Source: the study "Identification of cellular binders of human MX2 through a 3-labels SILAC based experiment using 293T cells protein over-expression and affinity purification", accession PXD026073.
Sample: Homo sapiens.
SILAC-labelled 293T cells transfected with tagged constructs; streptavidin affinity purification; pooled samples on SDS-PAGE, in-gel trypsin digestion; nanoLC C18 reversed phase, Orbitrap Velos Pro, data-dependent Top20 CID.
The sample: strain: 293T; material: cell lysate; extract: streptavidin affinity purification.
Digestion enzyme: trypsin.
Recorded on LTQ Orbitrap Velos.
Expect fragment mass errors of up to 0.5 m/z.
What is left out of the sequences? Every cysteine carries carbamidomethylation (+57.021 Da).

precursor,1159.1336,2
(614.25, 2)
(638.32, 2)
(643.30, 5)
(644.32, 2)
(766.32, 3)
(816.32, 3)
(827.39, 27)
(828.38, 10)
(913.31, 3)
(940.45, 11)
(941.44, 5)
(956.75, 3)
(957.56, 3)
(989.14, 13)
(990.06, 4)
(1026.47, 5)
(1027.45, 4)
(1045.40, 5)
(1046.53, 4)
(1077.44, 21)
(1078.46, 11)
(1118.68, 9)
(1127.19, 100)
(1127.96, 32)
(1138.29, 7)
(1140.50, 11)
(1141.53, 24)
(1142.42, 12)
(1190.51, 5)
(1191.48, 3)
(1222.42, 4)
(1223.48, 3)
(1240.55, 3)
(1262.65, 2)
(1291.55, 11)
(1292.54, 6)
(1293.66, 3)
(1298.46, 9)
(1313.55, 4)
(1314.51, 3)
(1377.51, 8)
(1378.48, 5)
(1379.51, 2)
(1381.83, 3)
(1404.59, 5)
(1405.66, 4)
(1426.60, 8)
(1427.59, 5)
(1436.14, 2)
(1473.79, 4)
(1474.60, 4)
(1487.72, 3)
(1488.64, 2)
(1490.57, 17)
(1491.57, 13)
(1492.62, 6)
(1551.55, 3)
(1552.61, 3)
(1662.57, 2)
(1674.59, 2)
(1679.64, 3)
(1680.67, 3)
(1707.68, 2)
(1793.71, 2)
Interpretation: PAGDALLQM(+15.99)ITIHLPSPVTAQK
Est. probability: 0.99
Other candidates: -
Mods: oxidation on M9 | Elemental formula: C103H173N27O31S | Calculated monoisotopic mass: 2316.2512 Da | Error: +0.6 ppm | Cleavages seen: 10 of 21 | Protein: Elongation factor 2 (EEF2, P13639) | Position in protein: 345-366 | Species: Homo sapiens | Observed mass: 2316.253 Da | Cleavage: one end was not made by the enzyme
Peaks accounted for: 638.32 -> b7; 643.30 -> y6; 644.32 -> y6 iso1; 766.32 -> b8; 827.39 -> y8; 828.38 -> y8 iso1; 913.31 -> b9; 940.45 -> y9; 941.44 -> y9 iso1; 989.14 -> y18++; 1026.47 -> b10; 1027.45 -> b10 iso1; 1077.44 -> y10; 1078.46 -> y10 iso1; 1127.19 -> b11; 1190.51 -> y11; 1191.48 -> y11 iso1; 1222.42 -> b12-H2O; 1240.55 -> b12; 1291.55 -> y12; 1292.54 -> y12 iso1; 1377.51 -> b13; 1378.48 -> b13 iso1; 1404.59 -> y13; 1405.66 -> y13 iso1; 1490.57 -> b14; 1491.57 -> b14 iso1; 1674.59 -> b16; 1679.64 -> y15; 1680.67 -> y15 iso1